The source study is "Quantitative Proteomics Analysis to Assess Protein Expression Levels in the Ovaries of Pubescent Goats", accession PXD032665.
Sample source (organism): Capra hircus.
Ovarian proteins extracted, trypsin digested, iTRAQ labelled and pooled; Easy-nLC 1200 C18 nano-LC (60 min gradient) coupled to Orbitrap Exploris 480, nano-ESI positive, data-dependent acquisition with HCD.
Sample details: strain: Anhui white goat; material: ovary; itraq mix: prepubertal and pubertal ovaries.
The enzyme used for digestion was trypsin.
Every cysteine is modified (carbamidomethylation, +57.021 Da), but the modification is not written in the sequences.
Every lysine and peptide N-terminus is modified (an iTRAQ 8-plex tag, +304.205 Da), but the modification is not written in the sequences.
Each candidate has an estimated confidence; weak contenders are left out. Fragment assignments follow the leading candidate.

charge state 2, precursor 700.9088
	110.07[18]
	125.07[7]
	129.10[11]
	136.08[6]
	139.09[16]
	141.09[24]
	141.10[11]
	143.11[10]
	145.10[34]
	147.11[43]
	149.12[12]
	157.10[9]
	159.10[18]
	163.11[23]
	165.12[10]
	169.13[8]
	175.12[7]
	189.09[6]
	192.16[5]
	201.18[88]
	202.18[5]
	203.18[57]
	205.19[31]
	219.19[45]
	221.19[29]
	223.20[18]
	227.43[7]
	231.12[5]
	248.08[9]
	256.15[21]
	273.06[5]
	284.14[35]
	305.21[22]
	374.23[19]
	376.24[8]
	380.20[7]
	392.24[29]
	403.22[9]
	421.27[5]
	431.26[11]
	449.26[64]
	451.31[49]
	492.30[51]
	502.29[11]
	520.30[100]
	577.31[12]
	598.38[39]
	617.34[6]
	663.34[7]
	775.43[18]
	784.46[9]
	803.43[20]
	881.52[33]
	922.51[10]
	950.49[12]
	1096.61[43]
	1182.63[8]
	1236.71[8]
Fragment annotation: 451.31 = y_1+ +K, 598.38 = y_2+ +F, 784.46 = y_3+ +W, 881.52 = y_4+ +P, 392.24 = b_1+ +S, 449.26 = b_2+ +G, 520.30 = b_3+ +A, 803.43 = b_5+ +PW, 950.49 = b_6+ +F, 502.29 = b_3-H2O+, 492.30 = a_3+, 775.43 = a_5+, 305.21 = intact tag
Proposed peptide: SGAPWFK, probability 99%
Intensity explained: 37%
Cleavages seen: 6 of 6
Neutral mass: 1399.803 Da
Residues the ladder does not order: none